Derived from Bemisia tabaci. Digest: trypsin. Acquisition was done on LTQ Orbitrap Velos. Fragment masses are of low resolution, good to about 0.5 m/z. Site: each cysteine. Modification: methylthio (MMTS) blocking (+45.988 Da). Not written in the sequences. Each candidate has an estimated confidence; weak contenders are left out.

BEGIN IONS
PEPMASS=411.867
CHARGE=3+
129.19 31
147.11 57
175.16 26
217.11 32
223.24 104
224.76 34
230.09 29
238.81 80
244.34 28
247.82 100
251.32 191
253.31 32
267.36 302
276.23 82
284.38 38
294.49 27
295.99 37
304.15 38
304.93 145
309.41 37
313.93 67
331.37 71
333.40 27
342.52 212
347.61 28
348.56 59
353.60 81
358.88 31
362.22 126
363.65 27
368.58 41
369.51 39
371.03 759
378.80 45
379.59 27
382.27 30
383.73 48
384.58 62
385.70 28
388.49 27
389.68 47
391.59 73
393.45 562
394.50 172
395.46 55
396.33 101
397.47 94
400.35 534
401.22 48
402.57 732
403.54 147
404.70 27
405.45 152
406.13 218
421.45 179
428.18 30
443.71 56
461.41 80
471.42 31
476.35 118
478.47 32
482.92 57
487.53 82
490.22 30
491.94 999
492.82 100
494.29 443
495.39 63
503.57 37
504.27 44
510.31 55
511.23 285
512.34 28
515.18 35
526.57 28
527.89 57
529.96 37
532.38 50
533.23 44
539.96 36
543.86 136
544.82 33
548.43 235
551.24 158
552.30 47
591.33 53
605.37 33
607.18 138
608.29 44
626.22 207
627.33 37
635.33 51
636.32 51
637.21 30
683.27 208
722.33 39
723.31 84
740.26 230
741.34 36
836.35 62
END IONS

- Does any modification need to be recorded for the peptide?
  No modification to report.

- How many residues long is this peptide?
  Residues: 12.

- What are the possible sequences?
  1. HGVVTGGDYNSK (confidence 0.99)

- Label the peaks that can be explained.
  147.11 y1 | 247.82 b5++ | 267.36 b6-H2O++ | 276.23 b6++ | 304.93 b7++ | 342.52 y6++ | 371.03 y7++ | 406.13 precursor-H2O+++ | 421.45 y8++ | 491.94 b10-H2O++ | 494.29 b5 | 495.39 b5 13C | 511.23 y4 | 512.34 y4 13C | 551.24 b6 | 552.30 b6 13C | 626.22 y5 | 627.33 y5 13C | 683.27 y6 | 723.31 b8 | 740.26 y7 | 741.34 y7 13C

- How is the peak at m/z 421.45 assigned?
  You are looking at y8++ at m/z 421.45, which corresponds to the last 8 residues (TGGDYNSK), charge 2+.

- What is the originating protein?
  Peptidase C1A papain C-terminal domain-containing protein (BEMITA_LOCUS10117, A0A9P0G5K5), residues 182 to 193; it is shared, with other genes numbering 1.